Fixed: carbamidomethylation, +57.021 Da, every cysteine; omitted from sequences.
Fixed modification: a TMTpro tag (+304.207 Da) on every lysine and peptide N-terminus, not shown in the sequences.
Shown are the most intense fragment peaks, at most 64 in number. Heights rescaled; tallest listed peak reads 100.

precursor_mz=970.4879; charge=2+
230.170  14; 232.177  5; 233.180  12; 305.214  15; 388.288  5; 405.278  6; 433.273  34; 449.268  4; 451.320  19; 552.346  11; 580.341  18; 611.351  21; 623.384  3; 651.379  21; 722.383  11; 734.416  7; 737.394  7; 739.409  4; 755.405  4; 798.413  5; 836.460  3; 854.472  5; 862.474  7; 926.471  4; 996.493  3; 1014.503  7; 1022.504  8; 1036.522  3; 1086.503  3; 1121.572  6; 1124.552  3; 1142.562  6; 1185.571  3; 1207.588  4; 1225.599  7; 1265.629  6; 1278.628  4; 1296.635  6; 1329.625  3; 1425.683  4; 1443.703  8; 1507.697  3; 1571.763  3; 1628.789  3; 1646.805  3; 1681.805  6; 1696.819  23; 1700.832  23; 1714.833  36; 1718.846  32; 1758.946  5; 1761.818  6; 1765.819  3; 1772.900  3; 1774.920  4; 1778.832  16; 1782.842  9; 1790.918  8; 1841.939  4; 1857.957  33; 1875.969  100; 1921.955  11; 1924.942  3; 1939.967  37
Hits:
* QFAM(diox)QCVQCK (prob. 90%)
Molecular formula: C69[13C]14H136N18[15N]4O24S3
Calculated mass: 1938.9611 Da
Bond coverage: 6 of 9
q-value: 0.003
Stretches of unproven order: M4-V7
Fragment assignments:
305.214 → whole tag
405.278 → a1
433.273 → b1
451.320 → y1
552.346 → a2
580.341 → b2
611.351 → y2
623.384 → a3
651.379 → b3
722.383 → y3-17
739.409 → y3
1329.625 → b8
1507.697 → y9
1939.967 → prec

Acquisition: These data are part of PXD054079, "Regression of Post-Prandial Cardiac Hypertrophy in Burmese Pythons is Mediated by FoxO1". Sample organism: Python bivittatus. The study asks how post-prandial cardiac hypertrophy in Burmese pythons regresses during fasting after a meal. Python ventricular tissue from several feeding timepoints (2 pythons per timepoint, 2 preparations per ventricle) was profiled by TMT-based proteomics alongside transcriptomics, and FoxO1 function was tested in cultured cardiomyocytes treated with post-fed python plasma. Experimental condition: material: heart ventricle tissue; mixed: pooled feeding timepoints (TMT multiplex). Protease: trypsin. Tandem mass spectra were obtained on Q Exactive HF-X. The peak lists were processed by MaxQuant, which moves fragments of known charge to their 1+ m/z.